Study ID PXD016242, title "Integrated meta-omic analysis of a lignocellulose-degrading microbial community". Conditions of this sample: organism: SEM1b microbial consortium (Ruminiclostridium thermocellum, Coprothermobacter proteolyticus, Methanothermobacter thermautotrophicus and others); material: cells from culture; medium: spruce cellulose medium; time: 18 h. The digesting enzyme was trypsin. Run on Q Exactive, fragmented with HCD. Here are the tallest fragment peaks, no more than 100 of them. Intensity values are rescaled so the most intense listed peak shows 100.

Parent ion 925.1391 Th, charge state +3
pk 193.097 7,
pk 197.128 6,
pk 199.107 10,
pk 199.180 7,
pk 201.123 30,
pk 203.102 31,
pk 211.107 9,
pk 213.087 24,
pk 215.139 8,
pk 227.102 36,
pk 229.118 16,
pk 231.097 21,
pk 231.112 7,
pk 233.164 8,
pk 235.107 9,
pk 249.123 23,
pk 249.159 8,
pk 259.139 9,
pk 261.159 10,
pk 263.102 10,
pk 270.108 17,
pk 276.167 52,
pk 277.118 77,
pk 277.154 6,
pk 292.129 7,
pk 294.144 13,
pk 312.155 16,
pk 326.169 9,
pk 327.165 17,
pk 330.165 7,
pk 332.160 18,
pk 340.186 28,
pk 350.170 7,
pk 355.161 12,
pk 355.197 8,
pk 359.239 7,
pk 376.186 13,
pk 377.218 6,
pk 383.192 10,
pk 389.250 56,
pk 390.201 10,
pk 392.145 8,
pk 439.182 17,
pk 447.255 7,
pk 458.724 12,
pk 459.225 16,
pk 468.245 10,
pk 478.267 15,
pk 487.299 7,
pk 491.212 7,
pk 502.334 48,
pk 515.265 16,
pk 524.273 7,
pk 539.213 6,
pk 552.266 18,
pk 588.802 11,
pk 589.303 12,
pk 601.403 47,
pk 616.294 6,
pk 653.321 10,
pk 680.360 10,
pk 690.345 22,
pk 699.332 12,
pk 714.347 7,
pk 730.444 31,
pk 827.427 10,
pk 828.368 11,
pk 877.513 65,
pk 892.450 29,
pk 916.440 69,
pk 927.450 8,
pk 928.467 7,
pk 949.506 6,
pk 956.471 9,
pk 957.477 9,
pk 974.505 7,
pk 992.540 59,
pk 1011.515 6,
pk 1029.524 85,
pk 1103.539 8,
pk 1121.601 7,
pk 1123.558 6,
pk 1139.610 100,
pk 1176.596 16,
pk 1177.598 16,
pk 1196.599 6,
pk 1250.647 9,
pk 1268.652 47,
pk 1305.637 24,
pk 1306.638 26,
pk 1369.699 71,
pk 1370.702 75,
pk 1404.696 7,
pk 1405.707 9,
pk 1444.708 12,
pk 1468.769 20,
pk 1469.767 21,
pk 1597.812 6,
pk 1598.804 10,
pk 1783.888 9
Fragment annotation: y9 at 1139.610, b9 at 1029.524, int. FE at 277.118, y11 iso1 at 1370.702, y11 at 1369.699, b8 at 916.440, y7 at 877.513, y8 at 992.540, y3 at 389.250, y2 at 276.167, y4 at 502.334, y5 at 601.403, y10 at 1268.652, int. PE at 227.102, y6 at 730.444, b2 at 203.102, int. VT at 201.123, int. PEI at 340.186, b11 iso1 at 1306.638, b11 at 1305.637, int. PD at 213.087, int. TF at 249.123, b6 at 690.345, y12 iso1 at 1469.767, int. TE at 231.097, y12 at 1468.769, int. PDPEI at 552.266, b3-H2O at 332.160, int. PDPE at 439.182, int. EVT-H2O at 312.155, b10 iso1 at 1177.598, int. EV at 229.118, b10 at 1176.596, b9++ at 515.265, b4 at 478.267, int. FEV at 376.186, int. PDPEIF at 699.332, b8++ at 458.724, b10++ iso1 at 589.303, b10++ at 588.802, int. FD at 263.102, b11++ at 653.321, int. IF at 261.159, y13 iso1 at 1598.804, int. EIF at 390.201, int. PE-CO at 199.107, b12 iso1 at 1405.707, y10-H2O at 1250.647, int. EV-H2O at 211.107, int. FD-CO at 235.107, y2-NH3 at 259.139, int. IF-CO at 233.164, int. EFD at 392.145, int. LT at 215.139, b12 at 1404.696, int. DFEV at 491.212, b3 at 350.170, int. EVT at 330.165, y9-H2O at 1121.601, int. TF-H2O at 231.112, int. EFDF at 539.213, int. PEIFE at 616.294, b9-H2O at 1011.515, int. TFK at 377.218, y13 at 1597.812, int. LT-H2O at 197.128
Proposed peptide: TTFKPDPEIFEVTEFDFEVLLTR
Posterior probability: 99%
Molecular formula: C130H193N27O40; Error: +2.0 ppm; Explained intensity: 83%; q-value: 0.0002; Source protein: DNA gyrase subunit B (gyrB, A3DHZ9); Location: 172-194; Measured neutral mass: 2772.395 Da; Order taken from the database: P5-D6, P7-E8, T22-R23